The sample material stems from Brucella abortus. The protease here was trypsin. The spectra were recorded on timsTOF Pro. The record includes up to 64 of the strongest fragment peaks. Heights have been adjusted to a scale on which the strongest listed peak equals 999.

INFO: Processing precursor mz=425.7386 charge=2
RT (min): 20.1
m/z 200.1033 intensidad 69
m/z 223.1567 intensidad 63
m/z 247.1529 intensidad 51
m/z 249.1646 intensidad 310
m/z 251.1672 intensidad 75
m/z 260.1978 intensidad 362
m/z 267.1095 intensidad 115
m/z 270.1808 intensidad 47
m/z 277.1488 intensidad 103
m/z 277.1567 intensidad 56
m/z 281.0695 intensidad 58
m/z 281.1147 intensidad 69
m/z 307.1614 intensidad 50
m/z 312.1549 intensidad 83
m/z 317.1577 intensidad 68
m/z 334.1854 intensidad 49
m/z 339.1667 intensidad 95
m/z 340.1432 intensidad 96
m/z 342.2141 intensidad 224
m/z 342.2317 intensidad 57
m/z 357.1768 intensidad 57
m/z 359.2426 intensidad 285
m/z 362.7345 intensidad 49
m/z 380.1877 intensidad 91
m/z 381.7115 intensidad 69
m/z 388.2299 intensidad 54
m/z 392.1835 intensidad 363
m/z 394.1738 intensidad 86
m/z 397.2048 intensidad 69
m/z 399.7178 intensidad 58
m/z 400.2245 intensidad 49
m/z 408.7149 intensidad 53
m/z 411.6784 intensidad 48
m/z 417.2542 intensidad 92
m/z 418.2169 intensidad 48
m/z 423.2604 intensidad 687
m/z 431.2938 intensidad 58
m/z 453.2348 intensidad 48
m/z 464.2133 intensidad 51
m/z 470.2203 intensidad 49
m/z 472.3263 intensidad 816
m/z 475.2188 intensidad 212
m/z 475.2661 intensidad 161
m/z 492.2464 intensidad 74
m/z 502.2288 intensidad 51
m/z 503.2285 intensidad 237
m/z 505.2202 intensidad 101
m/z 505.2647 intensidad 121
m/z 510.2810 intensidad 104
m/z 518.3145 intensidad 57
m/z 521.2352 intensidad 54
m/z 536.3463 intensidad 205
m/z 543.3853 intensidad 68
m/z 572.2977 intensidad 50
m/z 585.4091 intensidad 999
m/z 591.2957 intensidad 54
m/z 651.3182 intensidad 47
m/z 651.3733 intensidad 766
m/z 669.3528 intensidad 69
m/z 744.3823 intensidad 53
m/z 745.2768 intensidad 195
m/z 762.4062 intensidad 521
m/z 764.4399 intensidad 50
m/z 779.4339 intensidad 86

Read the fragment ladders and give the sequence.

Precursor m/z 425.7386, charge 2+, neutral mass 849.463 Da.

y series, read from the C-terminus, beginning at water plus a proton (19.018):
y2 260.1978: +241.1800 = a gap consistent with K + L/I
y3 423.2604: +163.0626 = Y
y4 536.3463: +113.0859 = L/I
y5 651.3733: +115.0270 = D
y6 779.4339: +128.0606 = Q
Taking the last y ion from MH+ leaves 71.04 = A

From these steps alone: AQDLY[gap 241.1800]. Mass does not tell L from I, so L stands for either.

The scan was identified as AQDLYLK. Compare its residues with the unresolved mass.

The gap of 241.1800 is LK, calculated 241.179.
Calculated mass 849.460 Da; observed 849.463 Da.

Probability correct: 99%
Assignments: b2 = 200.1033 | y2 = 260.1978 | int QDL = 357.1768 | int DLY = 392.1835 | y3 = 423.2604 | int DLYL = 505.2647 | y4 = 536.3463 | y5 = 651.3733 | y6-NH3 = 762.4062 | y6 = 779.4339